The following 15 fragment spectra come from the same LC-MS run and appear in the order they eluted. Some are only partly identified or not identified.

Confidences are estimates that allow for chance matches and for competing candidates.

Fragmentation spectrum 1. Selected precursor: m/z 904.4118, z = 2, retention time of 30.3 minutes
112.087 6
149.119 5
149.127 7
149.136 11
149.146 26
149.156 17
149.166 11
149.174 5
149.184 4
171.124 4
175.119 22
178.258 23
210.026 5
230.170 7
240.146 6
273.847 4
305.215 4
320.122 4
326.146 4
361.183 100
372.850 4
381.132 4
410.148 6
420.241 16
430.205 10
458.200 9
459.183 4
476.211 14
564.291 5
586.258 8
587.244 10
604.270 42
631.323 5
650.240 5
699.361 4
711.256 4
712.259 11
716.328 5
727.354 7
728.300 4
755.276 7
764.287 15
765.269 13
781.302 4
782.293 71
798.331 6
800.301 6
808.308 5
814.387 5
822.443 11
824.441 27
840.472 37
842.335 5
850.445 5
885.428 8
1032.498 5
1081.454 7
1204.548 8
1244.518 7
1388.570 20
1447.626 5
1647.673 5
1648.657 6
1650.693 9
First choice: [+304.2071]-DGSYSAFGDQN[+0.9840]GER, probability 0.99
Chemical formula: C69[13C]7H111N19[15N]2O30
Intensity explained: 42%
Identified fragments:
- y1 +R, 175.119
- y3 +GE, 361.183
- y4 +N[+0.9840], 476.211
- y5 +Q, 604.270
- y10, 1081.454
- y11 +Y, 1244.518
- y13 +GS, 1388.570
- b1 +[+304.2071]-D, 420.241
- b3 +GS, 564.291
- b4 +Y, 727.354
- b5 +S, 814.387
- b6 +A, 885.428
- b7 +F, 1032.498
- b9 +GD, 1204.548
- b11 +QN[+0.9840], 1447.626
- y4-H2O, 458.200
- y4-NH3, 459.183
- y5-H2O, 586.258
- y5-NH3, 587.244
- a4, 699.361
- int. FGD, 320.122
- immonium R-NH3, 112.087
- intact tag, 305.215

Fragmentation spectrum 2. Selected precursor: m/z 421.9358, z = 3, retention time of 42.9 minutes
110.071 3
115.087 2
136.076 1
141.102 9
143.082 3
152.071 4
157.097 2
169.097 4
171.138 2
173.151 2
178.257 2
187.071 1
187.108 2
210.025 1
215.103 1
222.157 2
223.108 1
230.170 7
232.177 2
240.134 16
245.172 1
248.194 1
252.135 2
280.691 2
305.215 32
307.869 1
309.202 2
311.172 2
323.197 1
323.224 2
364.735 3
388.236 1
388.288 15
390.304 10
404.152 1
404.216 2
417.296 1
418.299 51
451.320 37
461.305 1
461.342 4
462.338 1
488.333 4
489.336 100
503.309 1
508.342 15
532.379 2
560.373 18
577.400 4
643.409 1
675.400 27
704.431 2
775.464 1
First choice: [+304.2071]-LAAD[-18.0106]VGK[+304.2071], probability 0.25
Identified fragments:
- y1 +K[+304.2071], 451.320
- y2 +G, 508.342
- y4 +D[-18.0106]V, 704.431
- y5 +A, 775.464
- y5 2+, 388.236
- b1 +[+304.2071]-L, 418.299
- b2 +A, 489.336
- b3 +A, 560.373
- a1, 390.304
- a2, 461.342
- a3, 532.379
- int. AA-CO, 115.087
- int. AA, 143.082
- int. VG, 157.097
- intact tag, 305.215

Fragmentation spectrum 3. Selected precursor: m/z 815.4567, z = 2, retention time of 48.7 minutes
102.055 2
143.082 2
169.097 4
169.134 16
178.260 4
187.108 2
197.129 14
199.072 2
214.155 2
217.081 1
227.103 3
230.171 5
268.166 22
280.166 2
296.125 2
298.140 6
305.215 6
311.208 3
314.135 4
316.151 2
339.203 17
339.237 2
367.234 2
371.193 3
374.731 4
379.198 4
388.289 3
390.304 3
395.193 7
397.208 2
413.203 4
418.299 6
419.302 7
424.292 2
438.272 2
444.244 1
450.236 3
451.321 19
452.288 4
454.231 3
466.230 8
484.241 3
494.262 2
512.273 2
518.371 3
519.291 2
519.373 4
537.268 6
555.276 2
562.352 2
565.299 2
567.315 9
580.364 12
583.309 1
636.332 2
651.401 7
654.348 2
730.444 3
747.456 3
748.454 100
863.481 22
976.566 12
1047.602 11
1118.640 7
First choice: VSEPVAALDPAEK[+304.2071], probability 0.99
Chemical formula: C66[13C]7H121N15[15N]2O24
Intensity explained: 80%
Organism: Mus musculus
Identified fragments:
- y1 +K[+304.2071], 451.321
- y2 +E, 580.364
- y3 +A, 651.401
- y4 +P, 748.454
- y5 +D, 863.481
- y6 +L, 976.566
- y7 +A, 1047.602
- y8 +A, 1118.640
- b2 +VS, 187.108
- b3 +E, 316.151
- b4 +P, 413.203
- b5 +V, 512.273
- b6 +A, 583.309
- b7 +A, 654.348
- y2-H2O, 562.352
- y4-H2O, 730.444
- b2-H2O, 169.097
- b3-H2O, 298.140
- b4-H2O, 395.193
- b5-H2O, 494.262
- b6-H2O, 565.299
- b7-H2O, 636.332
- int. AA, 143.082
- int. PV-CO, 169.134
- int. PV, 197.129
- int. SE-H2O, 199.072
- int. SE, 217.081
- int. EP, 227.103
- int. PVA, 268.166
- int. SEP-H2O, 296.125
- int. SEP, 314.135
- int. PVAA, 339.203
- int. AALD, 371.193
- int. EPVA, 397.208
- int. PVAAL, 452.288
- int. PVAALD, 567.315
- immonium E, 102.055
- intact tag, 305.215

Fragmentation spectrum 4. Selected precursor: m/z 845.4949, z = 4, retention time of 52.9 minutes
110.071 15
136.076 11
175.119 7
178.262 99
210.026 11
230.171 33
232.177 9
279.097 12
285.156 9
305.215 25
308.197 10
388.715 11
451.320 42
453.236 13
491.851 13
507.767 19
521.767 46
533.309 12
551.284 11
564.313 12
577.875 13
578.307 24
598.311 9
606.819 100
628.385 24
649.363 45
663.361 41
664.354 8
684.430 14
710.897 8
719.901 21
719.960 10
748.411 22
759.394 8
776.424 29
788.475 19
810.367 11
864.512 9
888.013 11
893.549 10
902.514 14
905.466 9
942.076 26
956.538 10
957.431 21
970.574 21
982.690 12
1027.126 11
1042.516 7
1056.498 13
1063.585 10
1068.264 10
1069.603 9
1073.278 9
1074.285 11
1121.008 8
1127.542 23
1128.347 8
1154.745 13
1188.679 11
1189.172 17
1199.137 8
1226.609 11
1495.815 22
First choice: [+304.2071]-RAEDEHLGILGPPIHANVGDK[+304.2071]VK[+304.2071] at M+1, probability 0.99
Chemical formula: C132[13C]21H252N36[15N]6O42
Intensity explained: 55%
Organism: Mus musculus
Identified fragments:
- y1 +K[+304.2071], 451.320
- y3 +K[+304.2071]V, 982.690
- y3 2+, 491.851
- y5 +GD, 1154.745
- y5 2+, 577.875
- y7 2+ +NV, 684.430
- y9 2+ +HA, 788.475
- y11 2+ +PI, 893.549
- y12 2+ +P, 942.076
- y12 3+, 628.385
- y13 2+ +G, 970.574
- y14 2+ +L, 1027.126
- b4, 776.424
- b4 2+, 388.715
- b5 +E, 905.466
- b5 2+, 453.236
- b6 +H, 1042.516
- b6 2+, 521.767
- b7 2+ +L, 578.307
- b8 2+ +G, 606.819
- b9 2+ +I, 663.361
- b10 2+ +L, 719.901
- b11 +G, 1495.815
- b11 2+, 748.411
- b4-NH3, 759.394
- b8-NH3 2+, 598.311
- b10-H2O 2+, 710.897
- int. ANV, 285.156
- int. PPI, 308.197
- immonium H, 110.071
- intact tag, 305.215

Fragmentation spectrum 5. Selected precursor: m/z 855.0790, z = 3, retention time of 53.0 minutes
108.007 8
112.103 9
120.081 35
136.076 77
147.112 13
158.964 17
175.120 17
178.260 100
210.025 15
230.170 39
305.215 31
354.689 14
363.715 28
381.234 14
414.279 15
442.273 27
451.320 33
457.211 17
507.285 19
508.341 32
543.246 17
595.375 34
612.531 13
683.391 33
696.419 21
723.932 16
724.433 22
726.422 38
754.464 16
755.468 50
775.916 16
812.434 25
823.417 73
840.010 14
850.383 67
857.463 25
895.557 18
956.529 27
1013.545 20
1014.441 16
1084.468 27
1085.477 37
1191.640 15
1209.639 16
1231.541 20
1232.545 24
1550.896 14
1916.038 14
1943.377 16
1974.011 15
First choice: [+304.2071]-DDEGEYAFYAGENTTSGK[+304.2071] at M+1, probability 0.90
Chemical formula: C99[13C]14H166N22[15N]4O41
Intensity explained: 33%
Organism: Mus musculus
Identified fragments:
- y1 +K[+304.2071], 451.320
- y2 +G, 508.341
- y3 +S, 595.375
- y4 +T, 696.419
- b5, 850.383
- b7 +YA, 1084.468
- b8 +F, 1231.541
- immonium F, 120.081
- immonium Y, 136.076
- intact tag, 305.215
- b7 isotope, 1085.477
- b8 isotope, 1232.545

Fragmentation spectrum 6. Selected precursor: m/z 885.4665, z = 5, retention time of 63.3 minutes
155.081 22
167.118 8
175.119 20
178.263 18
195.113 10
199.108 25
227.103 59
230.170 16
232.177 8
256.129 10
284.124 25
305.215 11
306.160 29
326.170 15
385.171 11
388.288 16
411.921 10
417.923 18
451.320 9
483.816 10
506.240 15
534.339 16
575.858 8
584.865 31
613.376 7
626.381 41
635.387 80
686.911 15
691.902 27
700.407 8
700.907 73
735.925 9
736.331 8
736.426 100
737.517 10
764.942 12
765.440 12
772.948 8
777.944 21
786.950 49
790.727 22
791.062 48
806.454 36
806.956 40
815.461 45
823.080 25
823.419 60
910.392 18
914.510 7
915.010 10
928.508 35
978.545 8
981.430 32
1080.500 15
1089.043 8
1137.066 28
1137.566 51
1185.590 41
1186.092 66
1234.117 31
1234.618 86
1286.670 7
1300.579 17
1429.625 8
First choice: [+304.2071]-K[+304.2071]TQTTTMATGPEVPPPWK[+304.2071]QEGYVASSTEAEMR at M+2, probability 0.98
Chemical formula: C175[13C]21H313N43[15N]6O61S2
Intensity explained: 87%
Organism: Mus musculus
Identified fragments:
- y1 +R, 175.119
- y2 +M, 306.160
- y4 +AE, 506.240
- y6 +TE, 736.331
- y8 +SS, 910.392
- y9 +A, 981.430
- y10 +V, 1080.500
- y12 +GY, 1300.579
- y13 +E, 1429.625
- y17 2+, 1137.066
- y18 2+ +P, 1185.590
- y18 3+, 790.727
- y19 2+ +P, 1234.117
- y19 3+, 823.080
- b1 +[+304.2071]-K[+304.2071], 737.517
- b3 2+ +TQ, 483.816
- b4 2+ +T, 534.339
- b5 2+ +T, 584.865
- b6 2+ +T, 635.387
- b7 2+ +M, 700.907
- b8 2+ +A, 736.426
- b9 2+ +T, 786.950
- b10 2+ +G, 815.461
- b12 2+ +PE, 928.508
- b5-H2O 2+, 575.858
- b6-H2O 2+, 626.381
- b7-H2O 2+, 691.902
- b9-H2O 2+, 777.944
- b10-H2O 2+, 806.454
- int. GP, 155.081
- int. PP-CO, 167.118
- int. PP, 195.113
- int. PE-CO, 199.108
- int. PE, 227.103
- int. TGP, 256.129
- int. GPE, 284.124
- int. PEV, 326.170
- int. TGPE, 385.171
- intact tag, 305.215
- y18 3+ isotope, 791.062
- b10-H2O 2+ isotope, 806.956
- y19 3+ isotope, 823.419
- y17 2+ isotope, 1137.566
- y18 2+ isotope, 1186.092
- y19 2+ isotope, 1234.618

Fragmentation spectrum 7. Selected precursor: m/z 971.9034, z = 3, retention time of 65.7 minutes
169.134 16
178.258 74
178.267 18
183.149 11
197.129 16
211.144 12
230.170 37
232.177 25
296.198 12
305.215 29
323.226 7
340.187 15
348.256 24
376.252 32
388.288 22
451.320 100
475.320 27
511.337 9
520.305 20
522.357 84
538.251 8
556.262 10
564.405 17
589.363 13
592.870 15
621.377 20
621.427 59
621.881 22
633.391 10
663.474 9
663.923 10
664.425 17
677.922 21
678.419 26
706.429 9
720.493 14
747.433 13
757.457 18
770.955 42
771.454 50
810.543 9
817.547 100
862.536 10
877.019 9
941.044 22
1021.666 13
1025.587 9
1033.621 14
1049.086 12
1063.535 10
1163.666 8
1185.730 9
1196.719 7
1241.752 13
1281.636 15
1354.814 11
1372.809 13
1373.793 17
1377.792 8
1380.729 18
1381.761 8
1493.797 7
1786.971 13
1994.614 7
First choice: [+304.2071]-AVNK[+304.2071]YGIGEPLESEPVVAK[+304.2071] at M+1, probability 0.99
Chemical formula: C114[13C]21H221N25[15N]6O38
Intensity explained: 62%
Organism: Mus musculus
Identified fragments:
- y1 +K[+304.2071], 451.320
- y2 +A, 522.357
- y3 +V, 621.427
- y4 +V, 720.493
- y5 +P, 817.547
- y7 +SE, 1033.621
- y10 +PLE, 1372.809
- b1 +[+304.2071]-A, 376.252
- b2 +V, 475.320
- b3 +N, 589.363
- b4 +K[+304.2071], 1021.666
- b4 2+, 511.337
- b5 2+ +Y, 592.870
- b6 +G, 1241.752
- b6 2+, 621.377
- b7 2+ +I, 677.922
- b8 2+ +G, 706.429
- b9 2+ +E, 770.955
- a1, 348.256
- int. PV-CO, 169.134
- int. PL-CO, 183.149
- int. PV, 197.129
- int. PL, 211.144
- int. PVV, 296.198
- int. EPL, 340.187
- int. PLESE, 556.262
- intact tag, 305.215
- b6 2+ isotope, 621.881
- b7 2+ isotope, 678.419
- b9 2+ isotope, 771.454

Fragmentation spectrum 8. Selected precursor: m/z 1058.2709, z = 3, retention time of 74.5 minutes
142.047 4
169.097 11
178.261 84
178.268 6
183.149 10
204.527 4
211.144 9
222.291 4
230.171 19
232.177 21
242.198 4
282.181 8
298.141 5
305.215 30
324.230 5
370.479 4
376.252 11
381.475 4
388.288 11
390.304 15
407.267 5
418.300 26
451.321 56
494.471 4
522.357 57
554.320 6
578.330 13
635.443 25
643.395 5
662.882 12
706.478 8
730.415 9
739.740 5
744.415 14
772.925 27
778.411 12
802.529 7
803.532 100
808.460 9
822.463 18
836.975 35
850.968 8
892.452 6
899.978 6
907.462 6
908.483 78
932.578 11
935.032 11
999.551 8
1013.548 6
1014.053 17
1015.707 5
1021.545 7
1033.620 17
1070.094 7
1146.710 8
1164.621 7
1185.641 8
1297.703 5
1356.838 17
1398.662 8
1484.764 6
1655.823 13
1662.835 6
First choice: [+304.2071]-IC[+57.0215]AENK[+304.2071]YGVGDPILTEPAIAK[+304.2071] at M+1, probability 0.99
Chemical formula: C124[13C]21H238N28[15N]6O41S
Intensity explained: 65%
Organism: Mus musculus
Identified fragments:
- y1 +K[+304.2071], 451.321
- y2 +A, 522.357
- y3 +I, 635.443
- y4 +A, 706.478
- y5 +P, 803.532
- y6 +E, 932.578
- y7 +T, 1033.620
- y8 +L, 1146.710
- y10 +PI, 1356.838
- b1 +[+304.2071]-I, 418.300
- b2 +C[+57.0215], 578.330
- b4 +AE, 778.411
- b5 +N, 892.452
- b6 2+ +K[+304.2071], 662.882
- b7 2+ +Y, 744.415
- b8 2+ +G, 772.925
- b9 2+ +V, 822.463
- b10 2+ +G, 850.968
- b11 2+ +D, 908.483
- b13 2+ +PI, 1013.548
- b14 2+ +L, 1070.094
- b11-NH3 2+, 899.978
- a1, 390.304
- int. PA, 169.097
- int. PI-CO, 183.149
- int. PI, 211.144
- int. PAI, 282.181
- int. EPA, 298.141
- int. PIL, 324.230
- int. PILTE, 554.320
- intact tag, 305.215
- b13 2+ isotope, 1014.053

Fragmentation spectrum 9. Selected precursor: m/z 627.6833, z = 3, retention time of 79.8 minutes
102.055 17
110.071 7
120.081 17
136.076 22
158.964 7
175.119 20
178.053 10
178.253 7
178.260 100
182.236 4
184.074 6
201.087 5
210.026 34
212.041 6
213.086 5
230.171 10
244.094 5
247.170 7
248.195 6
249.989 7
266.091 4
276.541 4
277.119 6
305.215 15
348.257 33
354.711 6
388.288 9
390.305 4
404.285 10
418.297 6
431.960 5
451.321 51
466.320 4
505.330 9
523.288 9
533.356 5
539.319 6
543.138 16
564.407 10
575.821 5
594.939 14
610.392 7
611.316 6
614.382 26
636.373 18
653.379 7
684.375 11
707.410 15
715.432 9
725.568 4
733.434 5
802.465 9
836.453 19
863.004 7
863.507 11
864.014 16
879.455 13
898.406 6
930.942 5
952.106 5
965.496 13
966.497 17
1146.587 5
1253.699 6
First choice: [+304.2071]-MSLAEELSTYK[+304.2071] at M+1, probability 0.99
Chemical formula: C71[13C]14H140N14[15N]4O26S
Intensity explained: 31%
Organism: Mus musculus
Identified fragments:
- y1 +K[+304.2071], 451.321
- y2 +Y, 614.382
- y3 +T, 715.432
- y4 +S, 802.465
- b2 +[+304.2071]-MS, 523.288
- b3 +L, 636.373
- b4 +A, 707.410
- b5 +E, 836.453
- b6 +E, 965.496
- immonium E, 102.055
- immonium Y, 136.076
- intact tag, 305.215
- b6 isotope, 966.497

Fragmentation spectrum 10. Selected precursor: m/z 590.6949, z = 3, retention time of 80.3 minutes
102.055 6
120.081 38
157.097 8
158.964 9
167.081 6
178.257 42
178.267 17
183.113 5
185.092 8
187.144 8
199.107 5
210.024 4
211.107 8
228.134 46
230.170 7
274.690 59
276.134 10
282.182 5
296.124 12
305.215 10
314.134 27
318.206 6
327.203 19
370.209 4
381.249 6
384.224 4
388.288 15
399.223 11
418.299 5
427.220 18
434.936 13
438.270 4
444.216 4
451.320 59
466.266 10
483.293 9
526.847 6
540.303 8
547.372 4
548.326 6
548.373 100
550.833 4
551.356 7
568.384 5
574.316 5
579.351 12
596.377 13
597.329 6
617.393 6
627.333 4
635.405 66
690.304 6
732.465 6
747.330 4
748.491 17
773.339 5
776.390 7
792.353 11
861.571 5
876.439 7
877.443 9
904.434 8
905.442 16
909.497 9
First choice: LNVVGIPSEIISPK[+304.2071], probability 0.99
Chemical formula: C75[13C]7H141N17[15N]2O23
Intensity explained: 63%
Organism: Mus musculus
Identified fragments:
- y1 +K[+304.2071], 451.320
- y2 +P, 548.373
- y2 2+, 274.690
- y3 +S, 635.405
- y3 2+, 318.206
- y4 +I, 748.491
- y5 +I, 861.571
- b2 +LN, 228.134
- b3 +V, 327.203
- b5 +VG, 483.293
- b6 +I, 596.377
- b9 +PSE, 909.497
- y3-H2O, 617.393
- b2-NH3, 211.107
- b5-NH3, 466.266
- b6-NH3, 579.351
- a6, 568.384
- int. VG, 157.097
- int. PS-H2O, 167.081
- int. PS, 185.092
- int. PSE-H2O, 296.124
- int. PSE, 314.134
- int. NVVG, 370.209
- int. IPSE, 427.220
- int. PSEII, 540.303
- int. PSEIIS, 627.333
- immonium E, 102.055
- intact tag, 305.215

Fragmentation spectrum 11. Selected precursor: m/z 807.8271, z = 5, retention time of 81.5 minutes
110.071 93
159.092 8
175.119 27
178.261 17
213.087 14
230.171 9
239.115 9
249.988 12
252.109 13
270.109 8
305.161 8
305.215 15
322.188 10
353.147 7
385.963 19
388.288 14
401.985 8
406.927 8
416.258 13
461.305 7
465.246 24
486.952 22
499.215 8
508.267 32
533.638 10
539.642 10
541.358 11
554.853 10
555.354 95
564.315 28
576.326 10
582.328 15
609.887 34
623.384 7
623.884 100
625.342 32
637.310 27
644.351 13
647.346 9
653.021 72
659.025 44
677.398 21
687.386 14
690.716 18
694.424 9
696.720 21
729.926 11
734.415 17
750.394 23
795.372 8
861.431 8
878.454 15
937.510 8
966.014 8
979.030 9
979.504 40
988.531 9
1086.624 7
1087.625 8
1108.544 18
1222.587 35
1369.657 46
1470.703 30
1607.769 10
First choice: [+304.2071]-C[+57.0215]VIK[+304.2071]HPN[+0.9840]GTQETILLNHTFNETQIEWFR, probability 0.95
Chemical formula: C169[13C]14H282N44[15N]4O52S
Intensity explained: 73%
Organism: Mus musculus
Identified fragments:
- y1 +R, 175.119
- y2 +F, 322.188
- y3 +W, 508.267
- y4 +E, 637.310
- y5 +I, 750.394
- y6 +Q, 878.454
- y7 +T, 979.504
- y8 +E, 1108.544
- y9 +N, 1222.587
- y10 +F, 1369.657
- y11 +T, 1470.703
- y12 +H, 1607.769
- b1 +[+304.2071]-C[+57.0215], 465.246
- b2 +V, 564.315
- b3 +I, 677.398
- b4 2+ +K[+304.2071], 555.354
- b5 2+ +H, 623.884
- b5 3+, 416.258
- b7 2+ +PN[+0.9840], 729.926
- b7 3+, 486.952
- b9 3+ +GT, 539.642
- b10 3+ +Q, 582.328
- b11 2+ +E, 937.510
- b11 3+, 625.342
- b12 3+ +T, 659.025
- b13 3+ +I, 696.720
- b14 3+ +L, 734.415
- y2-NH3, 305.161
- y6-NH3, 861.431
- y12-H2O 2+, 795.372
- b12-H2O 2+, 979.030
- int. PN[+0.9840], 213.087
- int. HT, 239.115
- int. NH, 252.109
- int. PN[+0.9840]G, 270.109
- int. PN[+0.9840]GTQ, 499.215
- immonium H, 110.071
- immonium W, 159.092
- intact tag, 305.215

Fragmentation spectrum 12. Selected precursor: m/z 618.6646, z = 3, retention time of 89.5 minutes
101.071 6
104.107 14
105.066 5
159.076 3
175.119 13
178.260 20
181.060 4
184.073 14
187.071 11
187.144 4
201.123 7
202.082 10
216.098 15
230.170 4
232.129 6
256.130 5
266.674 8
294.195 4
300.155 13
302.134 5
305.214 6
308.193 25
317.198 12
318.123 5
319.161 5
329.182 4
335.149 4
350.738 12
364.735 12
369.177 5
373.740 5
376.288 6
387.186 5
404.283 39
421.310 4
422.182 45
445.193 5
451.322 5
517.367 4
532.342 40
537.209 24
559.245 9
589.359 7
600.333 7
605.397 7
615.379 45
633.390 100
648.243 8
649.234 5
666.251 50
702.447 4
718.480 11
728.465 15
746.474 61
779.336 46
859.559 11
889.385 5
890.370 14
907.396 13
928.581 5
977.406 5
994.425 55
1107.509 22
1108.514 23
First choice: [+304.2071]-VQTIISQLEDSC[+57.0215]R at M+1, probability 0.99
Chemical formula: C71[13C]7H134N20[15N]2O27S
Intensity explained: 74%
Organism: Mus musculus
Identified fragments:
- y1 +R, 175.119
- y2 +C[+57.0215], 335.149
- y3 +S, 422.182
- y4 +D, 537.209
- y5 +E, 666.251
- y6 +L, 779.336
- y7 +Q, 907.396
- y8 +S, 994.425
- y9 +I, 1107.509
- b1 +[+304.2071]-V, 404.283
- b2 +Q, 532.342
- b3 +T, 633.390
- b4 +I, 746.474
- b5 +I, 859.559
- y2-NH3, 318.123
- y5-H2O, 648.243
- y7-H2O, 889.385
- y7-NH3, 890.370
- y7-H2O 2+, 445.193
- y8-NH3, 977.406
- b3-H2O, 615.379
- b4-H2O, 728.465
- b6-H2O, 928.581
- a1, 376.288
- a3, 605.397
- a4, 718.480
- int. IS, 201.123
- int. SQ, 216.098
- int. ISQ, 329.182
- immonium Q, 101.071
- intact tag, 305.214
- y9 isotope, 1108.514

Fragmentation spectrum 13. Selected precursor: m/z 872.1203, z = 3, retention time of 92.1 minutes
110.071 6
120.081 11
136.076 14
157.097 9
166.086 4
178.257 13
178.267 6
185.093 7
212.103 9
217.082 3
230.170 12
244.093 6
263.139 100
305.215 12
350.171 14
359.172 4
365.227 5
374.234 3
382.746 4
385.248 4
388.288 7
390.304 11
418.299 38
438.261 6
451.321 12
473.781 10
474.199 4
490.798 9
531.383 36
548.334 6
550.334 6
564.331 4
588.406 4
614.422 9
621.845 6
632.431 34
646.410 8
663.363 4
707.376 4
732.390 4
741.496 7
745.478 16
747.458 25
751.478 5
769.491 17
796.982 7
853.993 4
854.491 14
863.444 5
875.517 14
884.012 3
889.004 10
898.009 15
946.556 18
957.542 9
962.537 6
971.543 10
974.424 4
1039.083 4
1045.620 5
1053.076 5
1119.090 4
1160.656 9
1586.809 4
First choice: [+304.2071]-LLTDQAVDK[+304.2071]DSFYC[+57.0215]SPF, probability 0.99
Chemical formula: C106[13C]14H182N22[15N]4O36S
Intensity explained: 66%
Identified fragments:
- y1 +F, 166.086
- y2 +P, 263.139
- y3 +S, 350.171
- b1 +[+304.2071]-L, 418.299
- b2 +L, 531.383
- b3 +T, 632.431
- b4 +D, 747.458
- b5 +Q, 875.517
- b6 +A, 946.556
- b7 +V, 1045.620
- b8 +D, 1160.656
- b9 2+ +K[+304.2071], 796.982
- b10 2+ +D, 854.491
- b11 2+ +S, 898.009
- b12 2+ +F, 971.543
- b13 2+ +Y, 1053.076
- b3-H2O, 614.422
- b11-H2O 2+, 889.004
- b12-H2O 2+, 962.537
- a1, 390.304
- int. SP-CO, 157.097
- int. SP, 185.093
- int. TD, 217.082
- int. DQ, 244.093
- int. DK[+304.2071], 548.334
- int. DK[+304.2071]D, 663.363
- immonium F, 120.081
- immonium Y, 136.076
- intact tag, 305.215

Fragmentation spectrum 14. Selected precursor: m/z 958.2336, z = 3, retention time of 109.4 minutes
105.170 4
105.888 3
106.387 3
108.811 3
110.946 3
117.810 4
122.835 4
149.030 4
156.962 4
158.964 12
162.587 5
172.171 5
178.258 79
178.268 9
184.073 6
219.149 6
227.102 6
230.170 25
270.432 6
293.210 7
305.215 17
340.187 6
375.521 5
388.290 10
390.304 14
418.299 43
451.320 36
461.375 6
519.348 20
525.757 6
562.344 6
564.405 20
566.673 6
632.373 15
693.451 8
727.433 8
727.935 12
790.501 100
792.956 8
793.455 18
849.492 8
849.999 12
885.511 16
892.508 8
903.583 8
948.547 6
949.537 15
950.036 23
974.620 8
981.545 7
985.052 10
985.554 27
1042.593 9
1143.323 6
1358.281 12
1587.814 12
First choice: [+304.2071]-ITPFEEK[+304.2071]MIAEAIPELK[+304.2071] at M+1, probability 0.99
Chemical formula: C114[13C]21H222N22[15N]6O36S
Intensity explained: 58%
Organism: Mus musculus
Identified fragments:
- y1 +K[+304.2071], 451.320
- y2 +L, 564.405
- y3 +E, 693.451
- y4 +P, 790.501
- y5 +I, 903.583
- y6 +A, 974.620
- b1 +[+304.2071]-I, 418.299
- b2 +T, 519.348
- b5 +PFE, 892.508
- b7 2+ +EK[+304.2071], 727.433
- b8 2+ +M, 792.956
- b9 2+ +I, 849.492
- b11 2+ +AE, 949.537
- b12 2+ +A, 985.052
- a1, 390.304
- int. PE, 227.102
- int. IPE, 340.187
- intact tag, 305.215
- b7 2+ isotope, 727.935
- b8 2+ isotope, 793.455
- b9 2+ isotope, 849.999
- b11 2+ isotope, 950.036
- b12 2+ isotope, 985.554

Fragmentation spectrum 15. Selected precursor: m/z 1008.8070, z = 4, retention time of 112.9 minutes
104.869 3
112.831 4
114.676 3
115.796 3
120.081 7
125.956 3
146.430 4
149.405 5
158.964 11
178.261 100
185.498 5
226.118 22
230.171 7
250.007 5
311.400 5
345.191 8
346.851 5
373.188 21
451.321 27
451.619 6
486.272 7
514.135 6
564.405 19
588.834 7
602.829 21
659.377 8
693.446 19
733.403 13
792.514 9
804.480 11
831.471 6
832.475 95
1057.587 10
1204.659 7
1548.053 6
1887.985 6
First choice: [+304.2071]-IEEGVPQFLVLISSGK[+304.2071]SDDEVDDSAVELK[+304.2071] at M+1, probability 0.90
Chemical formula: C160[13C]21H295N35[15N]6O60
Intensity explained: 53%
Organism: Mus musculus
Identified fragments:
- y1 +K[+304.2071], 451.321
- y2 +L, 564.405
- y3 +E, 693.446
- y4 +V, 792.514
- b4, 733.403
- b5 +V, 832.475
- b7 +PQ, 1057.587
- b8 +F, 1204.659
- a5, 804.480
- int. PQ, 226.118
- int. PQF, 373.188
- int. PQFL, 486.272
- immonium F, 120.081

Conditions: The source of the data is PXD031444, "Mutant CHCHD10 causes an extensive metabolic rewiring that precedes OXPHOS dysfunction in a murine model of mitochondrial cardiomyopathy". Taxon: Mus musculus. The study asks how mutant CHCHD10 drives metabolic rewiring and the mitochondrial integrated stress response in the heart before bioenergetic failure. Heart tissue from CHCHD10 knock-in mutant mice and wild-type controls was profiled by proteomics. Conditions of this sample: material: heart. Digestion protease: trypsin. Instrument and fragmentation method: Orbitrap Fusion Lumos, HCD.